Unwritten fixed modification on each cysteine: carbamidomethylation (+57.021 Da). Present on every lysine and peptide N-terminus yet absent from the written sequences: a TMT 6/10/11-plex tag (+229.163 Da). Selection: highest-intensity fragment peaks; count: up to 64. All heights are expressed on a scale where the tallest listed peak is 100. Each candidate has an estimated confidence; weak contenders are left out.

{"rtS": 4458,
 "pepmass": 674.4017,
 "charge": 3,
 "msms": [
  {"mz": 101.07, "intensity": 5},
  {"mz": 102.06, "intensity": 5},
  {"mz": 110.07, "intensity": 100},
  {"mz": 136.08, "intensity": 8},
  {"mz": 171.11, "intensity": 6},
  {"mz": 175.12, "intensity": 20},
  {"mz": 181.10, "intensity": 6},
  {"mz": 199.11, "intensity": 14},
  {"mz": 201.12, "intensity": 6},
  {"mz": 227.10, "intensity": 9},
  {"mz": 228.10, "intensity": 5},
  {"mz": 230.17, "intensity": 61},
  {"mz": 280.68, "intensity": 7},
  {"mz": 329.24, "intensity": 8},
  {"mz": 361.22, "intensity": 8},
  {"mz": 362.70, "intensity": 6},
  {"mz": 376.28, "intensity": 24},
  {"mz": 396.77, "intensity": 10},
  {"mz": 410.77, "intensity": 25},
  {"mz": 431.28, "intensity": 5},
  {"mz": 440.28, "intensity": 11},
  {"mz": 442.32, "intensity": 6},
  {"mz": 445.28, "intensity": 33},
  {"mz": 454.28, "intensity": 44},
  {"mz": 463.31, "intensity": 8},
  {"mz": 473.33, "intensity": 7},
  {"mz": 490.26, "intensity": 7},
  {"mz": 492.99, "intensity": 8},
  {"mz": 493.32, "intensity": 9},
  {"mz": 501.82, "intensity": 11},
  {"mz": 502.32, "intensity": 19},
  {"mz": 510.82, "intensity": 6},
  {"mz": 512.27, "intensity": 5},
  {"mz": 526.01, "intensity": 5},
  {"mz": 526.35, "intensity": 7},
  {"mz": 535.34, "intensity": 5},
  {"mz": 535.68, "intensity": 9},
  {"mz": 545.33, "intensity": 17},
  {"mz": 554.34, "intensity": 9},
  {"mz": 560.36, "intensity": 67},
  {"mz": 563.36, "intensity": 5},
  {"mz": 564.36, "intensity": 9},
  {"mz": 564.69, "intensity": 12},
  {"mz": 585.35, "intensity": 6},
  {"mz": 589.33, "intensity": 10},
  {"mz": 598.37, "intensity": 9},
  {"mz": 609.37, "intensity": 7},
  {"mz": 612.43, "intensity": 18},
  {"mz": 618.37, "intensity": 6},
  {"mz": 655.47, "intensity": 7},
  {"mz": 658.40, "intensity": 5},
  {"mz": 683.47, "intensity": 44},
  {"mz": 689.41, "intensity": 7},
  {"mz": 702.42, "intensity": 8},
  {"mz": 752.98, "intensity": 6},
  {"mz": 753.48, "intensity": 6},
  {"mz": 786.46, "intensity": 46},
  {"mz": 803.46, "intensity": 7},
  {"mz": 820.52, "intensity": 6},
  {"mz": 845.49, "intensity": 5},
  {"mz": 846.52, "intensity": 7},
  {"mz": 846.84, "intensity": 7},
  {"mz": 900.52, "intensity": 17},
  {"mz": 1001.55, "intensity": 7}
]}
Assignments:
* 376.28 = y1 +K
* 463.31 = y2 +S
* 560.36 = y3 +P
* 280.68 = y3^2
* 689.41 = y4 +E
* 786.46 = y5 +P
* 1001.55 = y7 +SQ
* 329.24 = b1 +V
* 442.32 = b2 +L
* 612.43 = b4 +LG
* 683.47 = b5 +A
* 820.52 = b6 +H
* 410.77 = b6^2
* 454.28 = b7^2 +S
* 510.82 = b8^2 +L
* 554.34 = b9^2 +S
* 618.37 = b10^2 +Q
* 445.28 = b7-H2O^2
* 501.82 = b8-H2O^2
* 545.33 = b9-H2O^2
* 609.37 = b10-H2O^2
* 655.47 = a5
* 171.11 = int(LG)
* 199.11 = int(PE-CO)
* 201.12 = int(SL)
* 227.10 = int(PE)
* 101.07 = immonium Q
* 102.06 = immonium E
* 110.07 = immonium H
* 230.17 = intact tag
First choice: VLLGAHSLSQPEPSK, probability 90%
Modifications: only the fixed ones | Monoisotopic mass: 2020.1723 Da | Mass error: +5.4 ppm | Bond coverage: 13 of 14 | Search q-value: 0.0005 | Residues the ladder does not order: L3-G4

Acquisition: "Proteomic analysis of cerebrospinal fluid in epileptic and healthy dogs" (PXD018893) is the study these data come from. The sample comes from Canis lupus familiaris. Digestion was done with trypsin. MS instrument: Q Exactive Plus.